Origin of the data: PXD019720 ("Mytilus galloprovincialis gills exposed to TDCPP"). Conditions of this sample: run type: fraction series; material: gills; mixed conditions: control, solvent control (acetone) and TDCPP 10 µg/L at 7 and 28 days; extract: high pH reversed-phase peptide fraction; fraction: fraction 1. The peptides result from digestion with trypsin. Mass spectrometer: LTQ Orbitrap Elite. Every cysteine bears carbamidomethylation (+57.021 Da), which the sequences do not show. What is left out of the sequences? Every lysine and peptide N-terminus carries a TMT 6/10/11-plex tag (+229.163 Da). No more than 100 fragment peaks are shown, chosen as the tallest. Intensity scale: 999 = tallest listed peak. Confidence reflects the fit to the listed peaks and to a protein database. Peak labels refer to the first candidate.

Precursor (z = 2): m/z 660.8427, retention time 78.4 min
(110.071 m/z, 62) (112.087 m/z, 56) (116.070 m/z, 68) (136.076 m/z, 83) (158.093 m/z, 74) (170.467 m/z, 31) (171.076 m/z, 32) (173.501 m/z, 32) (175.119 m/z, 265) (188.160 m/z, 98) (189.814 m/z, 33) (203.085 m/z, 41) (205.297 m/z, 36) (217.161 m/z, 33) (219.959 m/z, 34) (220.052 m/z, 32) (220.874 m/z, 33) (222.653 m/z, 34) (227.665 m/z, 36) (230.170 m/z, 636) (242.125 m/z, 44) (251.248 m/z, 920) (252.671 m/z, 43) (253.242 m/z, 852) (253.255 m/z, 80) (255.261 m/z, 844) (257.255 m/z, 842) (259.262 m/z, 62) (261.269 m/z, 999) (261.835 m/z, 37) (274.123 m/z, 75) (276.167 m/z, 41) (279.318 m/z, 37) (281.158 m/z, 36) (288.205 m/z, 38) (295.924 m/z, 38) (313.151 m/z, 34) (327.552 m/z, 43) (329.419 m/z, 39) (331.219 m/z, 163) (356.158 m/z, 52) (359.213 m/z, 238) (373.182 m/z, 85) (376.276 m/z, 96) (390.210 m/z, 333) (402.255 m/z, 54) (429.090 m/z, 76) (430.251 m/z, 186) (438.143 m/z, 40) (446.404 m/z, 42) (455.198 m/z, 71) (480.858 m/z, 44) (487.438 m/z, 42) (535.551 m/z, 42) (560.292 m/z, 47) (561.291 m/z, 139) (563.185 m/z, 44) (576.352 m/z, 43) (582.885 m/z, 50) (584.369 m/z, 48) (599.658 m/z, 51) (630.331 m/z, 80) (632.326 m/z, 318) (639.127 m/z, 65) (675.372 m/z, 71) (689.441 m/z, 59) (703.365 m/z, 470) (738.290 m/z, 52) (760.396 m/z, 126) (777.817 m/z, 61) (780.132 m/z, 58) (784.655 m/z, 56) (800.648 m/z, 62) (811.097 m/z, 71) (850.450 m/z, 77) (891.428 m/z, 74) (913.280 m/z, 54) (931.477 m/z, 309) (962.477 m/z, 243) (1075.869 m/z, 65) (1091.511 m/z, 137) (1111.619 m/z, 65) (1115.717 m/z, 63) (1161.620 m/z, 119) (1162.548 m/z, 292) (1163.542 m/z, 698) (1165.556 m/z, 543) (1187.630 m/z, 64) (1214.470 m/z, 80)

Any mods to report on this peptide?
None to report.

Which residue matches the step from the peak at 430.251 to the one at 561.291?
The peaks are 131.040 apart, matching methionine (M) with residue mass 131.040.

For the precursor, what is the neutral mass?
First m/z − 1.00728, then × 2: 1319.671 Da.

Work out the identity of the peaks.
175.119 [y1 +R]; 276.167 [y2 +T]; 390.210 [y3 +N]; 760.396 [y7]; 891.428 [y8 +M]; 962.477 [y9 +A]; 359.213 [b1 +E]; 430.251 [b2 +A]; 561.291 [b3 +M]; 632.326 [b4 +A]; 703.365 [b5 +A]; 931.477 [b7 +ID]; 158.093 [y1-NH3]; 373.182 [y3-NH3]; 331.219 [a1]; 402.255 [a2]; 675.372 [a5]; 274.123 [int. AMA]; 112.087 [imm R-NH3]; 230.170 [whole tag]

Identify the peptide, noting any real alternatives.
EAMAAIDNTR
Reliability: very high